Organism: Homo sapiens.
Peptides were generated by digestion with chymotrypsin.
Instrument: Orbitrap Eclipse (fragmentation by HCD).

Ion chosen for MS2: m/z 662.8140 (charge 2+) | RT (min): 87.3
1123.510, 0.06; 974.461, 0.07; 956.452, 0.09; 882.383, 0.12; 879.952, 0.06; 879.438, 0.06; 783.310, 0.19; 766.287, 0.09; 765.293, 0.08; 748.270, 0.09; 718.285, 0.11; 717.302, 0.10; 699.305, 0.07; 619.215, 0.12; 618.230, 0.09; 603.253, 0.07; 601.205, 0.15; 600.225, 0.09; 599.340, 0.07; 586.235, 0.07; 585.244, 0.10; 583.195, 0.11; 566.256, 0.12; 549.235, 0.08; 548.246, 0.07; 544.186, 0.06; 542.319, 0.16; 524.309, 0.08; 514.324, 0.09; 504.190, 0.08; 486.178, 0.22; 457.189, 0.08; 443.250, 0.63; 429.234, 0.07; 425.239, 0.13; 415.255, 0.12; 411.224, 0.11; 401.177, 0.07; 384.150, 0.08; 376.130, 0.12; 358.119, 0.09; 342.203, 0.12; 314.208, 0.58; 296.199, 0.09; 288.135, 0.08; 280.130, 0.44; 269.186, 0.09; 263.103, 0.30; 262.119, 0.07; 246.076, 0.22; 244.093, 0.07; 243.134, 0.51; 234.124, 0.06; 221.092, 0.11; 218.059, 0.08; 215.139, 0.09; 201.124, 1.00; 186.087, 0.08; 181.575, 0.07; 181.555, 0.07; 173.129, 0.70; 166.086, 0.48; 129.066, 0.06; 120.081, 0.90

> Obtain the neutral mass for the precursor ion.
The expression (m/z − 1.00728) × 2 evaluates to 1323.613 Da.

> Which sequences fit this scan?
SLLEVGC[Carbamidomethyl]GTGANF
Probability: 99%

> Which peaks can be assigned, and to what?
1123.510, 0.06 n/a; 974.461, 0.07 b10; 956.452, 0.09 b10-H2O; 882.383, 0.12 y9; 879.952, 0.06 n/a; 879.438, 0.06 n/a; 783.310, 0.19 y8; 766.287, 0.09 y8-NH3; 765.293, 0.08 y8-H2O; 748.270, 0.09 n/a; 718.285, 0.11 n/a; 717.302, 0.10 n/a; 699.305, 0.07 n/a; 619.215, 0.12 n/a; 618.230, 0.09 n/a; 603.253, 0.07 n/a; 601.205, 0.15 n/a; 600.225, 0.09 n/a; 599.340, 0.07 b6; 586.235, 0.07 n/a; 585.244, 0.10 n/a; 583.195, 0.11 n/a; 566.256, 0.12 y6; 549.235, 0.08 y6-NH3; 548.246, 0.07 y6-H2O; 544.186, 0.06 n/a; 542.319, 0.16 b5; 524.309, 0.08 b5-H2O; 514.324, 0.09 a5; 504.190, 0.08 n/a; 486.178, 0.22 n/a; 457.189, 0.08 n/a; 443.250, 0.63 b4; 429.234, 0.07 n/a; 425.239, 0.13 b4-H2O; 415.255, 0.12 a4; 411.224, 0.11 n/a; 401.177, 0.07 n/a; 384.150, 0.08 n/a; 376.130, 0.12 int(GC[Carbamidomethyl]GT); 358.119, 0.09 n/a; 342.203, 0.12 int(LEV); 314.208, 0.58 b3; 296.199, 0.09 b3-H2O; 288.135, 0.08 n/a; 280.130, 0.44 y2; 269.186, 0.09 n/a; 263.103, 0.30 y2-NH3; 262.119, 0.07 y2-H2O; 246.076, 0.22 n/a; 244.093, 0.07 n/a; 243.134, 0.51 int(LE); 234.124, 0.06 n/a; 221.092, 0.11 n/a; 218.059, 0.08 int(GC[Carbamidomethyl]); 215.139, 0.09 int(LE-CO); 201.124, 1.00 b2; 186.087, 0.08 int(AN); 181.575, 0.07 n/a; 181.555, 0.07 n/a; 173.129, 0.70 a2; 166.086, 0.48 y1; 129.066, 0.06 int(GA); 120.081, 0.90 imm. F